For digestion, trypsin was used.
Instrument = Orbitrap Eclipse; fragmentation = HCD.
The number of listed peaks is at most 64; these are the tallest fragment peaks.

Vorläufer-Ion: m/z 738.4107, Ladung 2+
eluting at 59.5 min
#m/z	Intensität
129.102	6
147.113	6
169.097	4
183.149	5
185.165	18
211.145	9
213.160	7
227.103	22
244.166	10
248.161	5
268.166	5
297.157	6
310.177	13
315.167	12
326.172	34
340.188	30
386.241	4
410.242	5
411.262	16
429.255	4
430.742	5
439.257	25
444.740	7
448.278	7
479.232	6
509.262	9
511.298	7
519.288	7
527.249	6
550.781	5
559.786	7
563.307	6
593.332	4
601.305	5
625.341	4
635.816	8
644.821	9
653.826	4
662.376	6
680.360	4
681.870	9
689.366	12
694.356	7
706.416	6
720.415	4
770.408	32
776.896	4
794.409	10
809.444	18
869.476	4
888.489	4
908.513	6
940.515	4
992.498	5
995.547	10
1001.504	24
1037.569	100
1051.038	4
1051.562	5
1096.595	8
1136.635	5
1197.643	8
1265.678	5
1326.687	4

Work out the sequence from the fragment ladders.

The neutral mass of the precursor (m/z 738.4107, 2+) is 1474.807 Da.

y series, read from the C-terminus, starting from water plus a proton (19.018):
y1 147.113: +128.095 = K
y2 244.166: +97.053 = P
y4 386.241: +142.075 = maybe A + A
y? 770.408: +384.167 = an unassigned stretch
y? 869.476: +99.068 = V
y? 940.515: +71.039 = A
y? 1037.569: +97.054 = P
y? 1136.635: +99.066 = V
y? 1265.678: +129.043 = E
End of the y ladder to MH+: 210.14 = a mass that would fit L/I + P

b-ion ladder, read starting at the N-terminus, from a single proton (1.007):
b2 211.145: +210.138 = a mass that would fit L/I + P
b3 340.188: +129.043 = E
b4 439.257: +99.069 = V
b? 706.416: +267.159 = an unassigned stretch

Sequence with mass gaps: <210.138>EVPAV<384.167><142.075>PK.

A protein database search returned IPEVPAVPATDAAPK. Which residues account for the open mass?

Gap 210.138 -> IP (210.137)
Gap 384.167 -> PATD (384.164)
Gap 142.075 -> AA (142.074)
Peptide mass: 1474.803 Da (calculated).

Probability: 0.99
Labelled peaks:
  129.10 y1-H2O
  147.11 y1
  183.15 a2
  211.15 b2
  244.17 y2
  268.17 internal VPA
  326.17 internal PEV
  340.19 b3
  386.24 y4
  411.26 a4
  439.26 b4
  519.29 y11++
  527.25 internal PATDAA
  593.33 internal PEVPAV
  681.87 y14++
  706.42 b7
  770.41 y8
  869.48 y9
  940.52 y10
  1037.57 y11
  1136.64 y12
  1265.68 y13
Probably mixed in: LVSNHSLHETTSVFVDSLTK, 3+, precursor 738.72. Ions: b2 213.16, y2 248.16, y4 448.28, y5 563.31, y6 662.38, y7 809.44, y8 908.51, y9 995.55, y10 1096.60, y11 1197.64, y12 1326.69